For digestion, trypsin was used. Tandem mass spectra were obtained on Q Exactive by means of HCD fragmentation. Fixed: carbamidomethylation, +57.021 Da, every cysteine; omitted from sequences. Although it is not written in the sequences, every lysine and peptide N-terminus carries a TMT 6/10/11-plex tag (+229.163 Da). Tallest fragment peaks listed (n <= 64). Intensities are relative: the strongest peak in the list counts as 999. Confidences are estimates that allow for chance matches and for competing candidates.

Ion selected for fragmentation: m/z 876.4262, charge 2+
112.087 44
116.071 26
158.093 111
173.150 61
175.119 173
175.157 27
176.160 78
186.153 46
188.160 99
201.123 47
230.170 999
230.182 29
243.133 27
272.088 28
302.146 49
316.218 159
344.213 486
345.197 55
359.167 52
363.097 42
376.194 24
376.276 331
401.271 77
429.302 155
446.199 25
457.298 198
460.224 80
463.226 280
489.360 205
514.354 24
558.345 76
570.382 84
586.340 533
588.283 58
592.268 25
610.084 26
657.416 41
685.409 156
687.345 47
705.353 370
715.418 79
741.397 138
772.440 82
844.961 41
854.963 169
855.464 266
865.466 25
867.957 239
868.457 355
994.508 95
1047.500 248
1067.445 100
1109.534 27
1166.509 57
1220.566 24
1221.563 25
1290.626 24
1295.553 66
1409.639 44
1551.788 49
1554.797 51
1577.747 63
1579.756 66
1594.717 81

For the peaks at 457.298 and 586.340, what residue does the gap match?
The gap amounts to 129.042; the matching residue is glutamate (E) at residue mass 129.043.

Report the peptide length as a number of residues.
14 residues.

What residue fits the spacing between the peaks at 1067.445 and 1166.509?
The gap amounts to 99.064; the matching residue is valine (V) at residue mass 99.068.

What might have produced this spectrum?
* NLEVSCDLESGGSR (99%)

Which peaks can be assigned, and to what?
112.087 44 imm R-NH3
116.071 26 ?
158.093 111 y1-NH3
173.150 61 ?
175.119 173 y1
175.157 27 ?
176.160 78 ?
186.153 46 ?
188.160 99 ?
201.123 47 ?
230.170 999 whole tag
230.182 29 ?
243.133 27 int(LE)
272.088 28 ?
302.146 49 y3-NH3
316.218 159 a1
344.213 486 b1
345.197 55 ?
359.167 52 y4-NH3
363.097 42 int(SCD)
376.194 24 y4
376.276 331 ?
401.271 77 ?
429.302 155 a2
446.199 25 y5-NH3
457.298 198 b2
460.224 80 ?
463.226 280 y5
489.360 205 ?
514.354 24 ?
558.345 76 a3
570.382 84 ?
586.340 533 b3
588.283 58 ?
592.268 25 y6
610.084 26 ?
657.416 41 a4
685.409 156 b4
687.345 47 y7-H2O
705.353 370 y7
715.418 79 ?
741.397 138 ?
772.440 82 b5
844.961 41 ?
854.963 169 ?
855.464 266 ?
865.466 25 ?
867.957 239 ?
868.457 355 ?
994.508 95 ?
1047.500 248 b7
1067.445 100 y10
1109.534 27 ?
1166.509 57 y11
1220.566 24 ?
1221.563 25 ?
1290.626 24 ?
1295.553 66 y12
1409.639 44 ?
1551.788 49 ?
1554.797 51 ?
1577.747 63 ?
1579.756 66 ?
1594.717 81 ?

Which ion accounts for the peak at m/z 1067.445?
The identity of the m/z 1067.445 peak is y10: the last 10 residues (SCDLESGGSR), charge 1+.

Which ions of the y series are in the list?
y1, y4, y5, y6, y7, y10, y11 and y12.

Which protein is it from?
182 kDa tankyrase-1-binding protein (Tnks1bp1, P58871), residues 1312 to 1325.